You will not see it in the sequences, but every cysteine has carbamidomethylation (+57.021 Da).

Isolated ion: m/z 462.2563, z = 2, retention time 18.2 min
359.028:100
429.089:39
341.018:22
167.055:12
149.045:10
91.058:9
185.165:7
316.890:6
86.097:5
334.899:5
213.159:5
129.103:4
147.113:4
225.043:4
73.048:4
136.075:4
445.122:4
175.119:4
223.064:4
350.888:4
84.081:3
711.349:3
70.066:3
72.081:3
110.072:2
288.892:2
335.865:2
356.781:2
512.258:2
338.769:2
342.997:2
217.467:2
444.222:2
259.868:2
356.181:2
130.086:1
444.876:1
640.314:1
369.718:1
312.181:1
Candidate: VLAQAEHR [highly likely, 90%]
PTMs: none
Calculated monoisotopic mass: 922.4985 Da
Precursor mass error: -0.5 ppm
Intensity explained: 12%
Bonds covered: 5 of 7
From protein: Protein mono-ADP-ribosyltransferase PARP10 (Parp10, Q8CIE4)
Location: 62-69
Species: Mus musculus
Order taken from the database: V1-L2, A5-E6
Peak identities: y(1) (175.12); y(2) (312.18); y(4) (512.26); y(5) (640.31); y(6) (711.35); y(6)++ (356.18); b(2) (213.16); a(2) (185.17); Imm-V (72.08); Imm-L/I (86.10); Imm-H (110.07)

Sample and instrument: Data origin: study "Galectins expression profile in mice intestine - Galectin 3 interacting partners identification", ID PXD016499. Species: Mus musculus. Recorded for this sample: strain: C57BL/6; material: jejunum enterocytes. Proteins were digested with trypsin. The spectra were recorded with HCD fragmentation.